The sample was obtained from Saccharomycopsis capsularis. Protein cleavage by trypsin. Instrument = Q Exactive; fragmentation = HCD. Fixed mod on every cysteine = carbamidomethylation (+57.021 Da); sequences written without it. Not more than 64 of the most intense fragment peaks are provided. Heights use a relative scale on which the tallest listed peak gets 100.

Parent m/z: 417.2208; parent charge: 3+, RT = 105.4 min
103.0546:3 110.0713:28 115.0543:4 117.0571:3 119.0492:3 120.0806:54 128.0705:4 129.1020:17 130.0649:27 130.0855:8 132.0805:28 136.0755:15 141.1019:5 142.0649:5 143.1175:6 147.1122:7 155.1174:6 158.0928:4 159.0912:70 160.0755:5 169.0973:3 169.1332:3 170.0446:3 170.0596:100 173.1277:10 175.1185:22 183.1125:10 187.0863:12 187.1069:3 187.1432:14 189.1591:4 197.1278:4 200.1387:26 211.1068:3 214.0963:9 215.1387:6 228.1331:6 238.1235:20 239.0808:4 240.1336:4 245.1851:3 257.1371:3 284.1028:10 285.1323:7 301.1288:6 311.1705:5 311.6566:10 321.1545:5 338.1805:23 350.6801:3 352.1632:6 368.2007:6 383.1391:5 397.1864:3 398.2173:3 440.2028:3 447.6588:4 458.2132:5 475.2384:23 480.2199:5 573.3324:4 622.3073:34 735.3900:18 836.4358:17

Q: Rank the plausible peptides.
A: {"WNLTLFHYR": "99%"}

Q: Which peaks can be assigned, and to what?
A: 110.0713 = immonium H, 120.0806 = immonium F, 136.0755 = immonium Y, 158.0928 = y1-NH3, 159.0912 = immonium W, 175.1185 = y1, 187.1432 = LT-CO internal, 197.1278 = LT-H2O internal, 200.1387 = NL-CO internal, 215.1387 = LT internal, 228.1331 = NL internal, 238.1235 = y3++, 257.1371 = FH-CO internal, 284.1028 = b2-NH3, 285.1323 = FH internal, 301.1288 = b2, 311.6566 = y4++, 321.1545 = y2-NH3, 338.1805 = y2, 368.2007 = y5++, 397.1864 = b3-NH3, 398.2173 = LFH internal, 458.2132 = y3-NH3, 475.2384 = y3, 622.3073 = y4, 735.3900 = y5, 836.4358 = y6

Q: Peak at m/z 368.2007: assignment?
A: The peak at m/z 368.2007 belongs to y5++, i.e. the last 5 residues (LFHYR), charge 2+.

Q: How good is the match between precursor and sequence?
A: By calculation the m/z is 417.2207, which means an error of +0.2 ppm.

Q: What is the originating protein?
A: Threonine dehydratase (DASC09_047080, A0AAV5QR43, Saccharomycopsis crataegensis), residues 513 to 521.

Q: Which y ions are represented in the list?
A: y1, y2, y3, y4, y5 and y6.